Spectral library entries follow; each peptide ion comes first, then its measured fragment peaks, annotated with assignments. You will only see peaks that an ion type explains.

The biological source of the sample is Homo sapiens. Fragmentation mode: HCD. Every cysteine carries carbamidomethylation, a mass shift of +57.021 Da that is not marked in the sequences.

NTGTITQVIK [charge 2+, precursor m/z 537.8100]
129.102 819 y1-H2O
130.086 254 y1-NH3
147.112 595 y1
159.076 39 int. TG
187.144 71 int. TI-CO
188.103 728 a2
197.128 77 int. TI-H2O
198.087 98 b2-H2O
199.071 94 b2-NH3
215.139 131 int. TI
216.097 647 b2
230.113 118 int. TQ
255.107 87 b3-H2O
260.197 292 y2
329.182 176 int. TQV
356.155 165 b4-H2O
359.264 133 y3
374.166 72 b4
392.750 77 y7-H2O++
442.264 118 int. ITQV
471.783 106 y9-H2O++
487.324 115 y4
588.370 753 y5
701.453 358 y6
802.507 262 y7
841.512 145 y8-H2O
859.522 999 y8
942.557 34 y9-H2O
Probability: 0.99